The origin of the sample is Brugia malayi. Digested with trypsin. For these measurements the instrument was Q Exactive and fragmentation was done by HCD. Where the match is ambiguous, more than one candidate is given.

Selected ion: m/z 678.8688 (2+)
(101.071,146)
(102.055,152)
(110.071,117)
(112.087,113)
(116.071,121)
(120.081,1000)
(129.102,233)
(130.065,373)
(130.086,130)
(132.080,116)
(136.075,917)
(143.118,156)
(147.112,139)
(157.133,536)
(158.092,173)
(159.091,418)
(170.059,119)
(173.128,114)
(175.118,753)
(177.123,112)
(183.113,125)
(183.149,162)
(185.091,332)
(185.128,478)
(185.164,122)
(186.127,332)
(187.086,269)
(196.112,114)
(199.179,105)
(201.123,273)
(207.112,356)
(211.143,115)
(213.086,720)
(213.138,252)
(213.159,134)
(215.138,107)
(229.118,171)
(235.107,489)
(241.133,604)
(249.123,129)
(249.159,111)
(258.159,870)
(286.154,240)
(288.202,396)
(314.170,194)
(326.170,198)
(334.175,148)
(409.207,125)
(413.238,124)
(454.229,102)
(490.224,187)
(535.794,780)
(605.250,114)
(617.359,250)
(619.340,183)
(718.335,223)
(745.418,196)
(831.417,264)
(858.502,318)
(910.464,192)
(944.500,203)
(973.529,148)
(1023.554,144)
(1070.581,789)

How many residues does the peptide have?
Number of residues: 12.

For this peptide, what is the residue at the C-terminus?
Arginine [R].

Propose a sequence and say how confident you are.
{"ALEVLIIDEADR": 0.99}

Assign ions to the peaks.
102.055 -> imm E | 112.087 -> imm R-NH3 | 157.133 -> a2 | 158.092 -> y1-NH3 | 175.118 -> y1 | 185.128 -> b2 | 314.170 -> b3 | 413.238 -> b4 | 490.224 -> y4 | 605.250 -> y5 | 718.335 -> y6 | 831.417 -> y7 | 944.500 -> y8

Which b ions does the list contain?
b2, b3 and b4.